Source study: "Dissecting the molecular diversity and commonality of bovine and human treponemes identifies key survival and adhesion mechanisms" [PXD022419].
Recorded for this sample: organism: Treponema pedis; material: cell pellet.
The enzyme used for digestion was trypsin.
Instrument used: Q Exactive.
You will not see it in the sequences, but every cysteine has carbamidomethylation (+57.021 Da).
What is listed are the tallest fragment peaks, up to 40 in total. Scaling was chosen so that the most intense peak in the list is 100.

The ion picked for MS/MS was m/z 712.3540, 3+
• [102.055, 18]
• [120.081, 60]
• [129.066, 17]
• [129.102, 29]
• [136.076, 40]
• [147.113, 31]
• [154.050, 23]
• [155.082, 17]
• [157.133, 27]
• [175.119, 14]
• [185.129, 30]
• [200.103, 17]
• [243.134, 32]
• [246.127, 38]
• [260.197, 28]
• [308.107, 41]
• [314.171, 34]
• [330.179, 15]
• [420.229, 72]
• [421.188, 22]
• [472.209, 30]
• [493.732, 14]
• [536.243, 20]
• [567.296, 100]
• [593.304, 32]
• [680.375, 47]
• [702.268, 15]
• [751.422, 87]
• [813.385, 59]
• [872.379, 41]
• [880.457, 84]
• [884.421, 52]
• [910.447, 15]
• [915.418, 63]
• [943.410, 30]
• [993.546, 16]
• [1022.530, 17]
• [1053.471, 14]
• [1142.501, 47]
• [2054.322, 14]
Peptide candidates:
* SM[Oxidation]IGHCLGAAGALEAIFCIK, 0.99
Elemental formula: C92H151N25O27S3
Precursor error: +1.3 ppm
Explained intensity: 75%
Source protein: 3-oxoacyl-[acyl-carrier-protein] synthase 2 (fabF, S6A152)
Protein positions: 340-359
Observed mass: 2134.040 Da
Explained peaks:
y1: 147.113
y2: 260.197
y3: 420.229
y4: 567.296
y5: 680.375
y6: 751.422
y7: 880.457
y8: 993.546
b6: 702.268
b8: 872.379
b9: 943.410
b9²⁺: 472.209
b11²⁺: 536.243
b12: 1142.501
y1-H2O: 129.102
b11-H2O: 1053.471
a9: 915.418
int. GA: 129.066
int. AL-CO: 157.133
int. AL: 185.129
int. GAA: 200.103
int. LE: 243.134
int. FC: 308.107
int. ALE: 314.171
int. IFC: 421.188
imm. E: 102.055
imm. F: 120.081